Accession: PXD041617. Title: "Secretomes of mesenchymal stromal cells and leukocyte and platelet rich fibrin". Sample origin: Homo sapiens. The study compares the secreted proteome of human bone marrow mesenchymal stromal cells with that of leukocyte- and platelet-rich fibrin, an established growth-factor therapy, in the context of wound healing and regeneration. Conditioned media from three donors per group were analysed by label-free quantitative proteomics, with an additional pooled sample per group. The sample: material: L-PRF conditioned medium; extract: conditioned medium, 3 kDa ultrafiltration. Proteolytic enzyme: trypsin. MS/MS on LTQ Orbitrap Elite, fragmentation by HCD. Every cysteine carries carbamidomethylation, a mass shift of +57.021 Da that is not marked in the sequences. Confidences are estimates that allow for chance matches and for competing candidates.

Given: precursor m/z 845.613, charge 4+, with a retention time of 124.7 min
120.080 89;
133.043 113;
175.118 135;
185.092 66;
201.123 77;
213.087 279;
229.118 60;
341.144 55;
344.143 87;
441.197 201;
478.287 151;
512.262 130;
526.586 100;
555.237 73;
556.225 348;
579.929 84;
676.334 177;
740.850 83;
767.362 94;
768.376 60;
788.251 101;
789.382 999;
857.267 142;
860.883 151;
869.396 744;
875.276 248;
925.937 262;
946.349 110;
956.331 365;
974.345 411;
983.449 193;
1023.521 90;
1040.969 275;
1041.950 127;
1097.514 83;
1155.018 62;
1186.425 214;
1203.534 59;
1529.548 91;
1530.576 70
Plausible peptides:
* [+43.0058]-DDFDHDSVPDIDDICPENVDISETDFRR (confidence 85%)
* other (confidence 15%)
Monoisotopic mass: 3378.4219 Da
Bonds covered: 15 of 27
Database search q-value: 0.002
Protein's organism: Homo sapiens
Observed mass: 3378.423 Da
Order not fixed by the main ion series: D1-D6, N18-D20, I21-D25, F26-R27
Fragment ions: 789.382 -> y13²⁺, 869.396 -> y14²⁺, 974.345 -> b8, 956.331 -> b8-H2O, 556.225 -> int(PDIDD), 213.087 -> int(PD), 1040.969 -> y17²⁺, 925.937 -> y15²⁺, 875.276 -> b7, 1186.425 -> b10, 441.197 -> int(PDID), 983.449 -> y16²⁺, 676.334 -> y11²⁺, 478.287 -> y3, 860.883 -> y14-NH3²⁺, 857.267 -> b7-H2O, 175.118 -> y1, 512.262 -> y8²⁺, 133.043 -> immonium C(cam), 946.349 -> a8, 788.251 -> b6, 526.586 -> y13³⁺, 1529.548 -> b13, 1023.521 -> y8, 120.080 -> immonium F, 344.143 -> int(DID), 579.929 -> y14³⁺, 740.850 -> y12²⁺, 1097.514 -> y18²⁺, 201.123 -> int(IS), 555.237 -> int(PENVD), 185.092 -> int(PD-CO), 1155.018 -> y19²⁺, 229.118 -> int(DI), 1203.534 -> y20²⁺, 341.144 -> int(PEN)